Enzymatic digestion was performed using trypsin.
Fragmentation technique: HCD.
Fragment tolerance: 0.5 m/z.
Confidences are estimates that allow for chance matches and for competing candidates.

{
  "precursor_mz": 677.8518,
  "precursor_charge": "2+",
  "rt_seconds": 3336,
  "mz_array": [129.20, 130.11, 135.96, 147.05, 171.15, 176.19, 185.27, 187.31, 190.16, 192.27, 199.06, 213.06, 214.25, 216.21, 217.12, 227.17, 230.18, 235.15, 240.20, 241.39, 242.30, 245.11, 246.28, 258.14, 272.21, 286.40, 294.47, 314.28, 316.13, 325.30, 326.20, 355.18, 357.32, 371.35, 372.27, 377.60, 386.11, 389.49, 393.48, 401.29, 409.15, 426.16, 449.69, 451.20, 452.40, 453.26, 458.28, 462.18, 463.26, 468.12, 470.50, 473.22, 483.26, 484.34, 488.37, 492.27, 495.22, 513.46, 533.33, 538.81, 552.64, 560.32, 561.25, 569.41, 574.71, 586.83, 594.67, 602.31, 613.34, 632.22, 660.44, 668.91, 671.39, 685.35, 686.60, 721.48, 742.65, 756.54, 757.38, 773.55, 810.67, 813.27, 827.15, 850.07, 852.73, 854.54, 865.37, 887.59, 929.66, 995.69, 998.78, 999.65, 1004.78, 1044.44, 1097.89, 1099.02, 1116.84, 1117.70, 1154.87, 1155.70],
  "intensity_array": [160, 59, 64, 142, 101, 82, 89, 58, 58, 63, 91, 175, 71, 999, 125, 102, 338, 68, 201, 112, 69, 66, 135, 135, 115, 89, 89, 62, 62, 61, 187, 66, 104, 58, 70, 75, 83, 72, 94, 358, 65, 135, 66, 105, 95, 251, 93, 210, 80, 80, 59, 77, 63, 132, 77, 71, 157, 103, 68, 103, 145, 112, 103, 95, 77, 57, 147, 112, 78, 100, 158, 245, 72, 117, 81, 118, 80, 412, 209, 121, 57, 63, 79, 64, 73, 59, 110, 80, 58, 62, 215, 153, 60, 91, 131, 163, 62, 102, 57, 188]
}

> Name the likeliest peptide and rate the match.
1. QEVLEAGDLQPR (99%)

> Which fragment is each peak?
y2 (272.21) | y4 (513.46) | y6 (685.35) | y7 (756.54) | y9 (998.78) | y10 (1097.89) | b2 (258.14) | b3 (357.32) | b4 (470.50) | b2-H2O (240.20) | b4-NH3 (453.26) | a2 (230.18) | parent-H2O^2 (668.91) | y7+i (757.38) | y9+i (999.65)

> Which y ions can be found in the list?
y2, y4, y6, y7, y9 and y10.

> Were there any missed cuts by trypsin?
No missed cleavages.